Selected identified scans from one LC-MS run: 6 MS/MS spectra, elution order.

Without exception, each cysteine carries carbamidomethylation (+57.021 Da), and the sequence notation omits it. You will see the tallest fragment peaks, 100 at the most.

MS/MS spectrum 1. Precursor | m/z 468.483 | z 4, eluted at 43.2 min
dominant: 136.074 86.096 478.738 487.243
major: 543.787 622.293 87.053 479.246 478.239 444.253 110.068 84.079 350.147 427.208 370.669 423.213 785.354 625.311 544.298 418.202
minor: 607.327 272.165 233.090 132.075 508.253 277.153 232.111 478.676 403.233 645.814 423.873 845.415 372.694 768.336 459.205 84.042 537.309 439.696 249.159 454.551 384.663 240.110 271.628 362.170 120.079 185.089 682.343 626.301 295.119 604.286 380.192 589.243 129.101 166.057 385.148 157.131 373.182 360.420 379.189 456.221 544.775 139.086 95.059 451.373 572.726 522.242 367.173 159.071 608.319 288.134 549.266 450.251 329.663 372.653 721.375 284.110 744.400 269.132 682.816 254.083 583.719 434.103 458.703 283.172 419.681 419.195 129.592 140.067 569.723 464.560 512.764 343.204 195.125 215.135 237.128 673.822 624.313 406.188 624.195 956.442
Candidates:
* EHLQNYIQTHYTAPR	0.99
From protein: mitochondrial processing peptidase (L484_021009, W9QID6); Location: 267-281; Residues the ladder does not order: E1-L3, A13-R15
Assignments: 86.096 imm. L/I; 110.068 imm. H; 136.074 imm. Y; 249.159 int. YI-CO; 277.153 int. YI; 343.204 y3; 367.173 int. QTH; 372.694 y6^2+; 380.192 b3; 384.663 b6-NH3^2+; 423.213 y7^2+; 444.253 y4; 478.239 y8-H2O^2+; 478.738 y8-NH3^2+; 487.243 y8^2+; 508.253 b4; 543.787 y9^2+; 604.286 b5-H2O; 607.327 y5; 622.293 b5; 624.313 prec^3+; 625.311 y10^2+; 673.822 y11-NH3^2+; 682.343 y11^2+; 768.336 b6-NH3; 785.354 b6; 845.415 y7; 956.442 y8-NH3

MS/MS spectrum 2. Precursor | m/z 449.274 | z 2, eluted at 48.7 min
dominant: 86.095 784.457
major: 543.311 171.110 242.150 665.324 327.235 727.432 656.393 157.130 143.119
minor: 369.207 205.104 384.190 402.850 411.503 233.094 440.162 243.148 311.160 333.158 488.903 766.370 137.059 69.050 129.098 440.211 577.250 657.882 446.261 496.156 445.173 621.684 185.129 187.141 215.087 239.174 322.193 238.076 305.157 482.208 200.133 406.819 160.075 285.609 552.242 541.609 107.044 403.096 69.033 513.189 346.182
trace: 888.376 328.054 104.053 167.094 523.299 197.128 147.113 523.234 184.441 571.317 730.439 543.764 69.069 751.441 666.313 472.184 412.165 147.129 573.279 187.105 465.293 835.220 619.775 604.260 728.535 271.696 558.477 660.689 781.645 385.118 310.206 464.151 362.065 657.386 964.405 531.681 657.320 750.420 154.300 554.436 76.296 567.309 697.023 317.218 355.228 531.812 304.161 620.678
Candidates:
* LGALPEGLK	0.99
From protein: Heat shock protein STI (L484_019004, W9R4M6); Location: 432-440; Residues the ladder does not order: G7-L8
Assignments: 86.095 imm. L/I; 143.119 a2; 147.113 y1; 171.110 b2; 185.129 int. AL; 242.150 b3; 317.218 y3; 355.228 b4; 446.261 y4; 543.311 y5; 656.393 y6; 727.432 y7; 751.441 b8; 784.457 y8

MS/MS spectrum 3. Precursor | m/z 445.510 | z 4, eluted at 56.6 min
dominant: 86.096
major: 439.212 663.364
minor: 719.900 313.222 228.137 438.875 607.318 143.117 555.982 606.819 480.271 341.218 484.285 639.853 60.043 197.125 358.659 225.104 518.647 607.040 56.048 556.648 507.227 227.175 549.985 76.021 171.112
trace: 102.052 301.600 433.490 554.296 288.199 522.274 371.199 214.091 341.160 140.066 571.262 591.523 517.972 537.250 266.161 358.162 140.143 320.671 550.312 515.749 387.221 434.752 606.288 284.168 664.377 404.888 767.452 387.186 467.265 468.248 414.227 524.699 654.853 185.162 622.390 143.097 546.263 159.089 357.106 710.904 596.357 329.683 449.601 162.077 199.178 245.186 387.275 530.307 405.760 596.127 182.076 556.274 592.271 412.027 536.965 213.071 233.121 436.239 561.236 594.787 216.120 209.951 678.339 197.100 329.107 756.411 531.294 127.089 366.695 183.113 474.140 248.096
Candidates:
* LGGLLISRPVDSSLSHK	0.99
From protein: Glycine-rich protein (L484_021067, W9R1K2); Location: 176-192; Residues the ladder does not order: S7-R8, P9-V10, H16-K17
Assignments: 60.043 imm. S; 86.096 imm. L/I; 143.117 a2; 171.112 b2; 227.175 int. LL; 228.137 b3; 266.161 y2-H2O; 284.168 y2; 313.222 a4; 320.671 y6-H2O^2+; 329.683 y6^2+; 341.218 b4; 371.199 y3; 387.186 y7^2+; 404.888 y11^3+; 405.760 b8^2+; 467.265 y4-NH3; 480.271 y13^3+; 484.285 y4; 517.972 y14^3+; 536.965 y15^3+; 554.296 y5-NH3; 555.982 y16^3+; 606.819 y11^2+; 607.318 y11^2+ M+1; 639.853 b13-NH3^2+; 654.853 y12-NH3^2+; 663.364 y12^2+; 710.904 y13-H2O^2+; 719.900 y13^2+; 767.452 y14-H2O^2+

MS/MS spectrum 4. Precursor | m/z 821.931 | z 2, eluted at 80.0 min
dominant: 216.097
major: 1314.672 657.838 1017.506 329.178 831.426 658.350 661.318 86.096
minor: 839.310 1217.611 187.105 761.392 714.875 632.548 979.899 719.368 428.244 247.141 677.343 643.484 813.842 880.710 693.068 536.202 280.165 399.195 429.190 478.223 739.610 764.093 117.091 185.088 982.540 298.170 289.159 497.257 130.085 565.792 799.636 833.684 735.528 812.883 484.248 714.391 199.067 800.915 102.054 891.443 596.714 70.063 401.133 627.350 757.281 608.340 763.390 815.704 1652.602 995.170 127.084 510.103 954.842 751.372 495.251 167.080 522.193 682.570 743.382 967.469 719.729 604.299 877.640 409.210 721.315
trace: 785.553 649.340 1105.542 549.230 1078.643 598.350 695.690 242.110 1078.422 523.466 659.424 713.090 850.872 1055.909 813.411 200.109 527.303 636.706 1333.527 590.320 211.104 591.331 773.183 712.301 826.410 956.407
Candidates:
* TNIPSIWAVGDVTNR	0.99
From protein: Glutathione reductase (GR, A0A6G8IU05); Location: 325-339; Residues the ladder does not order: T1-N2, A8-V9, D11-T13, N14-R15
Assignments: 70.063 imm. P; 86.096 imm. L/I; 199.067 b2-NH3; 216.097 b2; 289.159 y2; 329.178 b3; 409.210 b4-NH3; 484.248 int. PSIW; 495.251 b5-H2O; 565.792 y10^2+; 604.299 y5; 608.340 b6-H2O; 657.838 y12^2+; 661.318 y6; 714.391 y13^2+; 813.411 prec-NH3^2+; 831.426 y8; 982.540 b9; 1017.506 y9; 1217.611 y11; 1314.672 y12

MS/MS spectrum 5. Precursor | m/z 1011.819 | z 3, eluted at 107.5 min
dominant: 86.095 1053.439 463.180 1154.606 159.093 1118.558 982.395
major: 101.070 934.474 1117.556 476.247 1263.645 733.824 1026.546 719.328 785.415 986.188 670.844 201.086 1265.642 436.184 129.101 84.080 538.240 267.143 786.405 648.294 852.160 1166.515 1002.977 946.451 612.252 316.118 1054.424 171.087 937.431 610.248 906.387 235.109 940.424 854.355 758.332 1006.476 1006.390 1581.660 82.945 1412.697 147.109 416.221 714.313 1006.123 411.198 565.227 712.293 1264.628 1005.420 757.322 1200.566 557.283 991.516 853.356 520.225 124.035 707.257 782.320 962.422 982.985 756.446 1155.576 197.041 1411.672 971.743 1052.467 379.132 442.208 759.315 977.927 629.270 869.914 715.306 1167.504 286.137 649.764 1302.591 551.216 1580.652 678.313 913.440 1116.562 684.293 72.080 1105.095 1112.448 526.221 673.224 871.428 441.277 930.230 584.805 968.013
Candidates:
* KIEDAIDGAIQWLDGNQLAEADEFEDK	0.90
From protein: Heat shock 70 kDa protein 4 (L484_026327, W9R5Z5); Location: 575-601; Residues the ladder does not order: K1-A5, I6-D7, G8-I10, D14-Q17, D22-E23, F24-K27
Assignments: 84.080 imm. K-NH3; 86.095 imm. L/I; 101.070 imm. Q; 129.101 y1-H2O; 159.093 imm. W; 286.137 int. IDG; 463.180 int. ADEF; 538.240 y4; 557.283 b5; 670.844 b12^2+; 782.320 y6; 785.415 b7; 853.356 y7; 934.474 b17^2+; 940.424 y16^2+; 982.395 y8; 1006.123 prec-NH3^3+; 1026.546 b10; 1052.467 y18-NH3^2+; 1053.439 y9; 1117.556 b21-H2O^2+; 1154.606 b11; 1166.515 y10; 1580.652 y14; 1581.660 y14 M+1

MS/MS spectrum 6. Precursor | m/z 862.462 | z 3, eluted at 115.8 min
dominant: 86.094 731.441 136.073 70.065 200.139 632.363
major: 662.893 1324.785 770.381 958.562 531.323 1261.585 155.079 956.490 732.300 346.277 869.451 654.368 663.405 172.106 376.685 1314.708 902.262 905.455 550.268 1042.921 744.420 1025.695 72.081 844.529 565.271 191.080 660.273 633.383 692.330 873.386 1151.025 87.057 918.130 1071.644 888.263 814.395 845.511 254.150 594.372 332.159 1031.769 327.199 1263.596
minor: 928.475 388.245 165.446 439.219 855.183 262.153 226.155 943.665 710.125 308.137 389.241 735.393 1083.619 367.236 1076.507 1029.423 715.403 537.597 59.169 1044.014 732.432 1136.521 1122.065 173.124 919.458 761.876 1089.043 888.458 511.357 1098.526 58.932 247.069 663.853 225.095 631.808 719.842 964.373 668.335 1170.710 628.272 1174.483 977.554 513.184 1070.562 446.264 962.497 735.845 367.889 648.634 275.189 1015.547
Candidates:
* SHTLSMLVNDYPGVLNIVTGVISR	0.99
From protein: ACT domain-containing protein (L484_011796, W9S3U2); Location: 328-351; Residues the ladder does not order: S1-H2, T3-L4, S5-L7, N9-D10, P12-G13, G20-I22, S23-R24
Assignments: 70.065 imm. P; 72.081 imm. V; 86.094 imm. L/I; 136.073 imm. Y; 155.079 int. PG; 225.095 b2; 254.150 int. PGV; 262.153 y2; 308.137 b3-H2O; 327.199 int. LVN; 376.685 b7-H2O^2+; 439.219 b4; 531.323 y5; 632.363 y6; 662.893 y13^2+; 731.441 y7; 744.420 y14^2+; 770.381 b7; 814.395 b15^2+; 844.529 y8; 869.451 b8; 919.458 b17-NH3^2+; 958.562 y9; 1071.644 y10; 1098.526 b10; 1170.710 y11; 1261.585 b11; 1324.785 y13

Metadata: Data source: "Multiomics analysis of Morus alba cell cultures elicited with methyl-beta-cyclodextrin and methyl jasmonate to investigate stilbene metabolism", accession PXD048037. Sampled organism(s): Morus alba. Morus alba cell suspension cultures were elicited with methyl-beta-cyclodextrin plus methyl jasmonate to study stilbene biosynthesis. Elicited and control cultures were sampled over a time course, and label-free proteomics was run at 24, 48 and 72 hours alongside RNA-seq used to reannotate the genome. Sample conditions: material: suspension culture cells; extract: total protein, phenol extraction, tryptic digest. Enzymatic digestion was performed using trypsin. These are CID spectra acquired on 6550 iFunnel Q-TOF LC/MS.